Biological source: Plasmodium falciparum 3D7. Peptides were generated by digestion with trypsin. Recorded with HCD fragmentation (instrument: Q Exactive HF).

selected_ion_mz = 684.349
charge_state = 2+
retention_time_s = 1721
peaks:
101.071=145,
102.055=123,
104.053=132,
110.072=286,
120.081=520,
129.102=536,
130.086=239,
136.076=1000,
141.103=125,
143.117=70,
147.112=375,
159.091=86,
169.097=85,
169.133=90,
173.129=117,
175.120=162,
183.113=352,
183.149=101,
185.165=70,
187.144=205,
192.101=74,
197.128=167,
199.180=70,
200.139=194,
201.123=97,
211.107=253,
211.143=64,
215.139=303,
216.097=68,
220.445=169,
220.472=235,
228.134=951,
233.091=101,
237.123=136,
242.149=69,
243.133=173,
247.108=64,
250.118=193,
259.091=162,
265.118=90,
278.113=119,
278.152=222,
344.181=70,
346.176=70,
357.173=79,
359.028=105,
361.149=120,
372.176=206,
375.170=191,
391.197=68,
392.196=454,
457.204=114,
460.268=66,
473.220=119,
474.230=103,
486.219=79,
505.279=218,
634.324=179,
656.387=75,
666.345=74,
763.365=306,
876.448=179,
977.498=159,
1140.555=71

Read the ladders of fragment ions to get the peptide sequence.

Precursor at m/z 684.349 and 2+, hence neutral mass 1366.683 Da.

Start at 19.018 (water plus a proton) and follow the y series from the C-terminus:
y1 147.112: +128.094 = K
y2 278.152: +131.040 = M
y3 392.196: +114.044 = N
y4 505.279: +113.083 = L/I
y5 634.324: +129.045 = E
y6 763.365: +129.041 = E
y7 876.448: +113.083 = L/I
y8 977.498: +101.050 = T
y9 1140.555: +163.057 = Y
Between the last y ion and the whole peptide (MH+): 227.14 = a gap, perhaps A + R, or L/I + N, or Q + V

b series (read from the N-terminus; start 1.007, a proton):
b2 228.134: +227.127 = a gap, perhaps A + R, or L/I + N, or Q + V
b3 391.197: +163.063 = Y

So far the sequence reads {227.127}YTLEELNMK, with masses in place of the unread parts. Leu and Ile weigh the same, so both are written L.

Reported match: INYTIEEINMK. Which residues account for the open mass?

227.127 Da is IN, whose residues add up to 227.127.
The whole peptide comes to 1366.680 Da, against 1366.683 measured.

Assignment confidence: 0.99
Peaks accounted for: {"imm E": 102.055, "imm M": 104.053, "y1-H2O": 129.102, "y1-NH3": 130.086, "imm Y": 136.076, "y1": 147.112, "int. TI-CO": 187.144, "int. TI-H2O": 197.128, "a2": 200.139, "b2-NH3": 211.107, "int. TI": 215.139, "b2": 228.134, "int. YT-CO": 237.123, "int. IE": 243.133, "int. YT-H2O": 247.108, "int. NY-CO": 250.118, "int. EE": 259.091, "int. YT": 265.118, "int. NY": 278.113, "y2": 278.152, "int. TIE": 344.181, "int. IEE": 372.176, "y3-NH3": 375.170, "b3": 391.197, "y3": 392.196, "int. TIEE": 473.220, "b4-H2O": 474.230, "int. EEIN": 486.219, "y4": 505.279, "y5": 634.324, "y6": 763.365, "y7": 876.448, "y8": 977.498, "y9": 1140.555}